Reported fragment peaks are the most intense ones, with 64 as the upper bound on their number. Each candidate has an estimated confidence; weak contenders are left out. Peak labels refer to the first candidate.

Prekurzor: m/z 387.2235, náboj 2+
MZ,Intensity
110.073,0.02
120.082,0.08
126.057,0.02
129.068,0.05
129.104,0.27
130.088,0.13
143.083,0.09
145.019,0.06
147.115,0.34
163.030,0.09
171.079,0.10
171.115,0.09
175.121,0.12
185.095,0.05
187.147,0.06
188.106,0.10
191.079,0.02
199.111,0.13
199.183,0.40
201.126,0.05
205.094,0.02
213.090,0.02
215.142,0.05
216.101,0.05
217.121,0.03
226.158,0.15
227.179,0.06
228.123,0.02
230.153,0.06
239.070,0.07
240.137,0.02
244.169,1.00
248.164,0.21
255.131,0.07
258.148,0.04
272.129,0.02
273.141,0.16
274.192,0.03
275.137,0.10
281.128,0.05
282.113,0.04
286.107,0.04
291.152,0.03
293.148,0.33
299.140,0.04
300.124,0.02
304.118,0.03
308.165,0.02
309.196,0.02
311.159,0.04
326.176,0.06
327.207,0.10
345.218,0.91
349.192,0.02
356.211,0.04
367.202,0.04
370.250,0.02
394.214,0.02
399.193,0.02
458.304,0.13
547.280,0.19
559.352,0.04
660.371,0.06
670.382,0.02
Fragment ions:
ion	m/z
y1-H2O	129.104
y1-NH3	130.088
y1	147.115
a2	199.183
b2	227.179
y2	244.169
y5	547.280
Plausible peptides:
1) IITSDPK (0.70)

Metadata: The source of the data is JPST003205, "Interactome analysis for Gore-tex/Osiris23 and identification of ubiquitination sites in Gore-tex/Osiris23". Organism of origin: Drosophila melanogaster. The study asks how the ER protein Gore-tex/Osiris23 (Gox) drives nanopore formation in Drosophila olfactory hair cuticle through ER-phagy and endocytosis. Affinity purification mass spectrometry of tagged Gox expressed in S2 cells was used to find interacting proteins, and a PTM analysis mapped Gox ubiquitination sites. Sample conditions: strain: Schneider 2 (S2) cells; material: cultured cells; medium: Sf-900II serum-free medium. The protease here was trypsin.